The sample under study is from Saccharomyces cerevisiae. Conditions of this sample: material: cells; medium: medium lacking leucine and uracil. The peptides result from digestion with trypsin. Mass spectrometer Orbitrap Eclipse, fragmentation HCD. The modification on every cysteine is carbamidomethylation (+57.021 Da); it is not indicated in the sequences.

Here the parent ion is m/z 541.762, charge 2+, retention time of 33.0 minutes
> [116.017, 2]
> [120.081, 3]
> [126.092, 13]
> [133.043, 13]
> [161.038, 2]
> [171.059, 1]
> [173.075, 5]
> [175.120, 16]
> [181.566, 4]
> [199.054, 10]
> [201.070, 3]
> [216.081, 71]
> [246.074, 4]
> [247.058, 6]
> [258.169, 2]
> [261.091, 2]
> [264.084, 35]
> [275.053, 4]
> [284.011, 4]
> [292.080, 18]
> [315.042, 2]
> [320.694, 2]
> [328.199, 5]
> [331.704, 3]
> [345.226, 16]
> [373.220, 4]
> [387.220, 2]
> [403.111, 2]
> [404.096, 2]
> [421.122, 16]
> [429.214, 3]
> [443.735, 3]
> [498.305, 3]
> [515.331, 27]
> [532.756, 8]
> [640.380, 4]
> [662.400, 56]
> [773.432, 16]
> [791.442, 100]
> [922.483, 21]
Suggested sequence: CMEFK(ac)K(ac)R, probability 0.90
Chemical formula: C46H75N13O13S2; Theoretical neutral mass: 1081.5049 Da; Intensity explained: 73%; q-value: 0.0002; Protein match: ATP-dependent 6-phosphofructokinase subunit beta (PFK2, P16862); Location: 271-277; Residues the ladder does not order: none
Peak assignments: {"175.12": "y1 +R", "345.23": "y2 +K(ac)", "515.33": "y3 +K(ac)", "662.40": "y4 +F", "331.70": "y4²⁺", "791.44": "y5 +E", "922.48": "y6 +M", "292.08": "b2 +CM", "421.12": "b3 +E", "328.20": "y2-NH3", "498.31": "y3-NH3", "773.43": "y5-H2O", "387.22": "y5-H2O²⁺", "403.11": "b3-H2O", "133.04": "a1", "264.08": "a2", "532.76": "prec-H2O²⁺", "261.09": "internal-ME", "120.08": "F immonium", "126.09": "K(ac)-NH3 immonium"}